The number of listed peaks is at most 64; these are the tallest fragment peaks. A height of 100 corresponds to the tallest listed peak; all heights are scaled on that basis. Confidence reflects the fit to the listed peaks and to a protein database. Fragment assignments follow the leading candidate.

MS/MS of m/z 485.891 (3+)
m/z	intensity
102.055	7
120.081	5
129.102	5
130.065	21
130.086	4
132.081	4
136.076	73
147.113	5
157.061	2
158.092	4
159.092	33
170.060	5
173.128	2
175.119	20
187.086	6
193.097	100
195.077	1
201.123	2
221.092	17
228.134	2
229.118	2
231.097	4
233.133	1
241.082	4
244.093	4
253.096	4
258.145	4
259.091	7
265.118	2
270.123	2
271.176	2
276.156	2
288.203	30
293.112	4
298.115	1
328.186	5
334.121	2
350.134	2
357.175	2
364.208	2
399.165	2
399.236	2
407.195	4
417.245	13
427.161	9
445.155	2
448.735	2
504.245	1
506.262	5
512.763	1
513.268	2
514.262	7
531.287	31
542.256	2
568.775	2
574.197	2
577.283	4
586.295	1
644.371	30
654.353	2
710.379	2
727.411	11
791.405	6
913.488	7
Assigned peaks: 102.055: imm. E, 136.076: imm. Y, 158.092: y1-NH3, 159.092: imm. W, 175.119: y1, 193.097: a2, 221.092: b2, 228.134: LN internal, 231.097: EE-CO internal, 241.082: EE-H2O internal, 244.093: NE internal, 259.091: EE internal, 265.118: YE-CO internal, 271.176: y2-NH3, 288.203: y2, 293.112: YE internal, 334.121: WM(ox) internal, 350.134: b3, 357.175: LNE internal, 399.236: y3-H2O, 417.245: y3, 514.262: y4-NH3, 531.287: y4, 644.371: y5, 727.411: y6-CH4SO, 791.405: y6, 913.488: y7-CH4SO
Sequence: GYEEWM(ox)LNEIR
How sure: 99%
Could also be: none found
PTMs: oxidation on M6 | Calculated mass: 1454.6500 Da | Matched intensity: 76% | Bonds covered: 8 of 10 | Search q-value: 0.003 | Residues the ladder does not order: G1-Y2, E4-W5

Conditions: The biological material was derived from Xenopus laevis. Proteolysis was carried out with trypsin. Data were collected on Q Exactive Plus.